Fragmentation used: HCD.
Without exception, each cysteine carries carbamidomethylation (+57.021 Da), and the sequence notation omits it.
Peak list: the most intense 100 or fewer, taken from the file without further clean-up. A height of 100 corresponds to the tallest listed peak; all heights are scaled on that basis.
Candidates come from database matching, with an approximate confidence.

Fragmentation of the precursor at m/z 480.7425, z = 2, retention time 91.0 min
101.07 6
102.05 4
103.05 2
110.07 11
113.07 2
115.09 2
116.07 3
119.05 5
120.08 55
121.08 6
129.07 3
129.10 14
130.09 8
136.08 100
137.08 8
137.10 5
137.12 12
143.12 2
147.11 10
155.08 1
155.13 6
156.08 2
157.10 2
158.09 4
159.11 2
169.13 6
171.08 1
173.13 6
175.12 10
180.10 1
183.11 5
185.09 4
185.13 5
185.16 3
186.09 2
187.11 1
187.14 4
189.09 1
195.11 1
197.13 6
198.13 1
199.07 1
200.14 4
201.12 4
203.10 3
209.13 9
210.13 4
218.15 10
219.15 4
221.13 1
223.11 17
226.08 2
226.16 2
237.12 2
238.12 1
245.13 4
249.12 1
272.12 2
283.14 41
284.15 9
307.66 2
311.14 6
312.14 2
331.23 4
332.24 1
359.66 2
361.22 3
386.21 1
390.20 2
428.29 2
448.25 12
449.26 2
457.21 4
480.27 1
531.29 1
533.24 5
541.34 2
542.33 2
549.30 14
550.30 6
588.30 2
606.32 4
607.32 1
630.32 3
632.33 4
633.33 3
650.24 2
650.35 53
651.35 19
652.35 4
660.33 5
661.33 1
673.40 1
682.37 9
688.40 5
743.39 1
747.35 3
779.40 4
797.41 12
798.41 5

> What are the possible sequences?
1. YFTTSVSR, probability 0.99

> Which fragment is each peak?
120.08 (Imm-F) | 121.08 (Imm-F isotope) | 136.08 (Imm-Y) | 137.08 (Imm-Y isotope) | 158.09 (y1-NH3) | 159.11 (SV-CO internal) | 171.08 (TS-H2O internal) | 175.12 (y1) | 185.09 (TT-H2O internal) | 187.11 (SV internal) | 189.09 (TS internal) | 203.10 (TT internal) | 221.13 (FT-CO internal) | 245.13 (y2-NH3) | 249.12 (FT internal) | 283.14 (a2) | 284.15 (a2 isotope) | 311.14 (b2) | 312.14 (b2 isotope) | 361.22 (y3) | 390.20 (y7-H2O++) | 448.25 (y4) | 449.26 (y4 isotope) | 531.29 (y5-H2O) | 549.30 (y5) | 550.30 (y5 isotope) | 632.33 (y6-H2O) | 650.35 (y6) | 651.35 (y6 isotope) | 652.35 (y6 2nd isotope) | 779.40 (y7-H2O) | 797.41 (y7) | 798.41 (y7 isotope)

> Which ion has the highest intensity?
Ion: Imm-Y. m/z: 136.08. Corresponds to the immonium ion of tyrosine.